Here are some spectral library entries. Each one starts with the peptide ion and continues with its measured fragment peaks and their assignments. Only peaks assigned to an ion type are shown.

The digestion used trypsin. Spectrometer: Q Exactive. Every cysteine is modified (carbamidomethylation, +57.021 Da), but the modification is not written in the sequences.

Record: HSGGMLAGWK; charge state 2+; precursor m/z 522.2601
- 110.072 1000 = imm H
- 86.097 408 = imm L/I
- 129.103 390 = y1-18
- 159.092 355 = imm W
- 147.113 328 = y1
- 84.081 301 = imm K-17
- 906.454 226 = y9
- 130.087 193 = y1-17
- 390.214 157 = y3
- 225.099 132 = b2
- 819.417 120 = y8
- 461.252 98 = y4
- 333.193 79 = y2
- 693.315 74 = b8-18
- 711.325 73 = b8
- 583.267 69 = b6
- 470.182 65 = b5
- 555.272 62 = a6
- 574.334 60 = y5
- 197.103 57 = a2
- 242.150 56 = LAG internal
- 654.306 42 = b7
- 104.054 40 = imm M
- 333.124 25 = SGGM internal
How sure: 0.99

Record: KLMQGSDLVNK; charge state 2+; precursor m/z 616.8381
- 129.103 1000 = y1-18
- 86.097 418 = imm L/I
- 261.156 320 = y2
- 991.488 276 = y9
- 760.365 261 = b7
- 147.113 191 = y1
- 873.453 170 = b8
- 130.087 133 = y1-17
- 972.522 126 = b9
- 732.389 96 = y7
- 101.071 89 = imm Q
- 104.053 86 = imm M
- 1104.570 80 = y10
- 1086.566 63 = b10
- 101.108 57 = a1
- 373.190 48 = LMQ internal
- 360.224 43 = y3
- 944.521 41 = a9
How sure: 0.99